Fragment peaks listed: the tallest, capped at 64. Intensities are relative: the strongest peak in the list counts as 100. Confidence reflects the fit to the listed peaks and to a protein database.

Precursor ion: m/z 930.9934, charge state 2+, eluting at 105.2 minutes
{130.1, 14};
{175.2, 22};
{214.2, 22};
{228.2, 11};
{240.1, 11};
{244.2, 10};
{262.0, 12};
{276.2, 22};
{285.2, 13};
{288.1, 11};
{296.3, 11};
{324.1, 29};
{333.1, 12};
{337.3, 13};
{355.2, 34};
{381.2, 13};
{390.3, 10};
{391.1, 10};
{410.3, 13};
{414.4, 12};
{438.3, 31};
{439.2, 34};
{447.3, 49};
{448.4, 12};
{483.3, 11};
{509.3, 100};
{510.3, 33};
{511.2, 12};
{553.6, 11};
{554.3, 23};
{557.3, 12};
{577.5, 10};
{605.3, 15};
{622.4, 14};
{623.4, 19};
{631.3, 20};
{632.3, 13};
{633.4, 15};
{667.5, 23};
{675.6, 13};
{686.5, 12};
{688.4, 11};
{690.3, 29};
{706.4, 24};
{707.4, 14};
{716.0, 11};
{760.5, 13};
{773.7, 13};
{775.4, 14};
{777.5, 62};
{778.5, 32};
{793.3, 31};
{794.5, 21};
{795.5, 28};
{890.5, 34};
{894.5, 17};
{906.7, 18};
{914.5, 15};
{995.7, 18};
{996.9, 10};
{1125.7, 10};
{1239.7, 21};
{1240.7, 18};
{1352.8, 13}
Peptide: (pyro)-QLVNALDETVQLAQHAK
Match probability: 99%
Other contenders: none
Modifications: cyclisation to pyroglutamate on the N-terminus
Elemental formula: C81H133N23O27
Share of listed intensity explained: 45%
Backbone bonds with an ion: 11 of 16
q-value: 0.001
Measured neutral mass: 1859.972 Da
Peak identities: 355.2 (y3), 483.3 (y4), 554.3 (y5), 667.5 (y6), 795.5 (y7), 894.5 (y8), 995.7 (y9), 1239.7 (y11), 1352.8 (y12), 324.1 (b3), 438.3 (b4), 509.3 (b5), 622.4 (b6), 130.1 (y1-NH3), 337.3 (y3-H2O), 777.5 (y7-H2O), 296.3 (a3), 410.3 (a4), 510.3 (b5 iso1), 778.5 (y7-H2O iso1), 996.9 (y9 iso1), 1240.7 (y11 iso1)

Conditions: Biological source: Fusarium oxysporum f. sp. lycopersici 4287. Apoplastic fluid or culture filtrate concentrated on 3 kDa cutoff Amicon columns, separated by SDS-PAGE, gel pieces excised and in-gel trypsin digested; LC-MS/MS on LTQ Orbitrap Elite. Digestion enzyme: trypsin. Mass spectrometer: LTQ Orbitrap Elite. Fragment tolerance: 0.5 m/z.